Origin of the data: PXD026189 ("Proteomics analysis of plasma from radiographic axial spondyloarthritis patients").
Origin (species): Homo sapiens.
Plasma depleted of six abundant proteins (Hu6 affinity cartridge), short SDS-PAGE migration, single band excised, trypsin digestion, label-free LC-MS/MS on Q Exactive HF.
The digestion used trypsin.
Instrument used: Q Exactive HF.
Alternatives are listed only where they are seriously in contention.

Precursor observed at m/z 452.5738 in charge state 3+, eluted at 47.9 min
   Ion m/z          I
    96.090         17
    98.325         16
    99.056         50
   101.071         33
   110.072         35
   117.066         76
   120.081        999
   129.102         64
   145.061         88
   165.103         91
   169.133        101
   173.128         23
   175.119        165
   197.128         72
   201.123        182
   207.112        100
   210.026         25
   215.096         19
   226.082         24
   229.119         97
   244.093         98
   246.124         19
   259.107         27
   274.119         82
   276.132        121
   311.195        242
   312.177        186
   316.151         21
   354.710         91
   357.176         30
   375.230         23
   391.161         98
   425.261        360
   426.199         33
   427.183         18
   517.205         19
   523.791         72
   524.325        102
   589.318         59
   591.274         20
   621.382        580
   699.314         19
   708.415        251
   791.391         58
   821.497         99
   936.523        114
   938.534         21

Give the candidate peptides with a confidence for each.
GSFQDLSPVIHR - very high, 99%

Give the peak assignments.
175.12 is y1, 312.18 is y2, 425.26 is y3, 524.33 is y4, 621.38 is y5, 311.20 is y5^2, 708.42 is y6, 354.71 is y6^2, 821.50 is y7, 936.52 is y8, 145.06 is b2, 523.79 is y9-18^2, 274.12 is b3-18, 517.21 is b5-18, 117.07 is a2, 169.13 is internal PV-28, 173.13 is internal LS-28, 197.13 is internal PV, 201.12 is internal LS, 229.12 is internal DL, 244.09 is internal QD, 276.13 is internal FQ, 316.15 is internal DLS, 357.18 is internal QDL, 391.16 is internal FQD, 101.07 is Q immonium, 110.07 is H immonium, 120.08 is F immonium

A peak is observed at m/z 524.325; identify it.
The ion y4 gives the peak at m/z 524.325; it corresponds to the last 4 residues (VIHR), charge 1+.

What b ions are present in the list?
b2.

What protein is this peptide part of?
Complement C4-B (C4B, P0C0L5), residues 1115 to 1126.

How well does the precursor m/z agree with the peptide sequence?
Theoretical m/z 452.5737; mass error +0.2 ppm.